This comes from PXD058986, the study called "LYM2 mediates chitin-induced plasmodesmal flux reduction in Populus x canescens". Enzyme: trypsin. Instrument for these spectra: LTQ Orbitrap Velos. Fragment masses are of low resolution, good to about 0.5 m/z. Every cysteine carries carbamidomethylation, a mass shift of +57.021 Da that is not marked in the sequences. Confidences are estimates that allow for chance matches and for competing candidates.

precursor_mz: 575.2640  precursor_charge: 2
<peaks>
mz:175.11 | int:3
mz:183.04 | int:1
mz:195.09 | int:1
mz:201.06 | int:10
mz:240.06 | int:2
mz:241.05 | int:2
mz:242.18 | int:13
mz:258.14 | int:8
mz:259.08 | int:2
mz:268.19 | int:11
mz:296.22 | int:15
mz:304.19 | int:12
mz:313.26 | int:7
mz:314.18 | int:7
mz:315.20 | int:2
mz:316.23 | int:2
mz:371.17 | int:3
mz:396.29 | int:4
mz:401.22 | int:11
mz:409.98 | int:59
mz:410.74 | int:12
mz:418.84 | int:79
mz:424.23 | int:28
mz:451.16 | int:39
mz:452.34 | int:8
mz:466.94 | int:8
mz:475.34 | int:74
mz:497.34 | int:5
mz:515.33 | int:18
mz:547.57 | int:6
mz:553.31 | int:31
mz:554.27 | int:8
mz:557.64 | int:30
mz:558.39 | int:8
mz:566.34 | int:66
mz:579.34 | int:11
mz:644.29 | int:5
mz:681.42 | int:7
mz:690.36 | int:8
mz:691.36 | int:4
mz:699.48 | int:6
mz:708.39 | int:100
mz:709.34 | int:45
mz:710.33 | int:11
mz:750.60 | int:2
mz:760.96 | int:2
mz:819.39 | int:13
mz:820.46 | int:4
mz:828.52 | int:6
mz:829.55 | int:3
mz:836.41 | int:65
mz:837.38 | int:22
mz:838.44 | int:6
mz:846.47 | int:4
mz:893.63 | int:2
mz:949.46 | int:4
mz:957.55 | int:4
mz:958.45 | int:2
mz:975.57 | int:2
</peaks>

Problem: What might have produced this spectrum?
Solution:
1. EAIQEQM[+15.9949]ER, 99%

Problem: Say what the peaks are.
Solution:
175.11: y1
304.19: y2
451.16: y3
579.34: y4
708.39: y5
836.41: y6
418.84: y6++
949.46: y7
475.34: y7++
201.06: b2
314.18: b3
699.48: b6
846.47: b7
975.57: b8
690.36: y5-H2O
819.39: y6-NH3
296.22: b3-H2O
424.23: b4-H2O
553.31: b5-H2O
681.42: b6-H2O
828.52: b7-H2O
957.55: b8-H2O
566.34: precursor-H2O++
452.34: y3 M+1
709.34: y5 M+1
820.46: y6-NH3 M+1
829.55: b7-H2O M+1
837.38: y6 M+1